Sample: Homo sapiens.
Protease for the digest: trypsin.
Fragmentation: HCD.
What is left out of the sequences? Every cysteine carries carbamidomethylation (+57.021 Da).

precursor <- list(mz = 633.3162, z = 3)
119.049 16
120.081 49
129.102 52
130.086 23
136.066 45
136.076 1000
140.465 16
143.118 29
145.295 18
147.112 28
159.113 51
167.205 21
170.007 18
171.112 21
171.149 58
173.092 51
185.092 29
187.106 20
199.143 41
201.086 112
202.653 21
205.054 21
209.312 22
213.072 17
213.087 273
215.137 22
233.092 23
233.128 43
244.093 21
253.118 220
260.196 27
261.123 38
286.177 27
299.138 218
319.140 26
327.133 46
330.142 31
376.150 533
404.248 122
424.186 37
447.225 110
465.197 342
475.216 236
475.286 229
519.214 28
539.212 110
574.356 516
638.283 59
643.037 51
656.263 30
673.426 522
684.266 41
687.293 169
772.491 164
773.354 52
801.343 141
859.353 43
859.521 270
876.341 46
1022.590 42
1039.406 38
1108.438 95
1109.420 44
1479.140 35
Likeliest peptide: AENGFQDNYSVVVASGLK (prob. 0.99)
Formula: C83H128N22O29 | Calculated mass: 1896.9218 Da | Source protein: Dual E2 ubiquitin-conjugating enzyme/E3 ubiquitin-protein ligase BIRC6 (BIRC6, Q9NR09) | Position in protein: 3904-3921 | Measured neutral mass: 1896.927 Da
Marked peaks: 147.112 (y1 +K) | 260.196 (y2 +L) | 159.113 (y3 2+ +G) | 404.248 (y4 +S) | 475.286 (y5 +A) | 574.356 (y6 +V) | 673.426 (y7 +V) | 772.491 (y8 +V) | 859.521 (y9 +S) | 1022.590 (y10 +Y) | 201.086 (b2 +AE) | 519.214 (b5 +NGF) | 876.341 (b8 +QDN) | 1039.406 (b9 +Y) | 129.102 (y1-H2O) | 130.086 (y1-NH3) | 1108.438 (b10-H2O) | 1109.420 (b10-NH3) | 173.092 (a2) | 143.118 (internal VA-CO) | 171.112 (internal VA) | 171.149 (internal VV-CO) | 187.106 (internal SV) | 199.143 (internal VV) | 244.093 (internal EN) | 286.177 (internal SVV) | 319.140 (internal NGF) | 120.081 (immonium F) | 136.076 (immonium Y)